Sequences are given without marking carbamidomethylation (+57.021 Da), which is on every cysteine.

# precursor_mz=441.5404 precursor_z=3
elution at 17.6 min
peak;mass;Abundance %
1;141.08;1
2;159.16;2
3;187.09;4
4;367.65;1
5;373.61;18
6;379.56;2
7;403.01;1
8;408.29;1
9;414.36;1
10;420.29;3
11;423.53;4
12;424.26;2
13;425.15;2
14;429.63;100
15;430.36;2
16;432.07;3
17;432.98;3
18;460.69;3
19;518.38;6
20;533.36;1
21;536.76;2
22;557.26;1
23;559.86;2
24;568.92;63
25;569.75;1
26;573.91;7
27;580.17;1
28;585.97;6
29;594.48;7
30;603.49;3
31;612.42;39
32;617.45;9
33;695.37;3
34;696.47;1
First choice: VSTDAM(+15.99)M(+15.99)AHLSK
Assignment confidence: very likely
Competing matches: n/a
Mods: oxidation on M6 and oxidation on M7; Formula: C53H91N15O20S2; Share of listed intensity explained: 45%; Measured neutral mass: 1321.599 Da; Order taken from the database: A5-A8, H9-K12
Ion assignments:
a2 159.16
b2 187.09
y10-H2O^3+ 373.61
b8^2+ 420.29
y8^2+ 460.69
y9^2+ 518.38
y10^2+ 568.92
y11^2+ 612.42

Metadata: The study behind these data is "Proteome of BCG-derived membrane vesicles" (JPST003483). Sample organism: Mycobacterium tuberculosis variant bovis BCG. Experimental condition: strain: BCG; material: membrane vesicles; extract: SDS-PAGE in-gel tryptic digest. Proteins were digested with trypsin. What were the spectra measured on? LTQ Orbitrap Velos Pro. Fragment tolerance: 0.5 m/z.